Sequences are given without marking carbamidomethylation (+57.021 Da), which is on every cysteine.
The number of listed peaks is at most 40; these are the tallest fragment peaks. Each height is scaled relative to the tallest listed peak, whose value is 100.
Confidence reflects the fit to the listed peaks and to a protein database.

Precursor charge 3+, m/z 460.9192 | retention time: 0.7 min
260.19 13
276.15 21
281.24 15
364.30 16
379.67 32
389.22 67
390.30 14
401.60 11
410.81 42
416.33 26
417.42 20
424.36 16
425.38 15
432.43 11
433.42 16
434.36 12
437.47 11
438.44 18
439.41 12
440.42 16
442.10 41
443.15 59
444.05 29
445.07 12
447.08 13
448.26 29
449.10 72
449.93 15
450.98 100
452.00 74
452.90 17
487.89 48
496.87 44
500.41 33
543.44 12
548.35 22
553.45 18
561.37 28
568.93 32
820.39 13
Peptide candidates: {"LLHPETETALTR": "probable"}
Modified residues: none; Molecular formula: C60H101N17O20; Precursor error: -3.7 ppm; Cleavages seen: 4 of 11; Precursor neutral mass: 1379.736 Da; Order taken from the database: L1-H3, P4-E7, T8-A9, T11-R12
Annotated peaks: {"276.15": "y2", "281.24": "y5++", "364.30": "b3", "389.22": "y3", "390.30": "y3 iso1", "410.81": "b7++", "487.89": "b9-H2O++", "496.87": "b9++", "553.45": "b10++", "561.37": "y5", "820.39": "b7"}

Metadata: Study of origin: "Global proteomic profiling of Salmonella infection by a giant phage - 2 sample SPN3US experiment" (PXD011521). Proteins were digested with trypsin. These spectra were measured on LTQ Orbitrap Velos. MS2 resolution: low (0.5 m/z tolerance).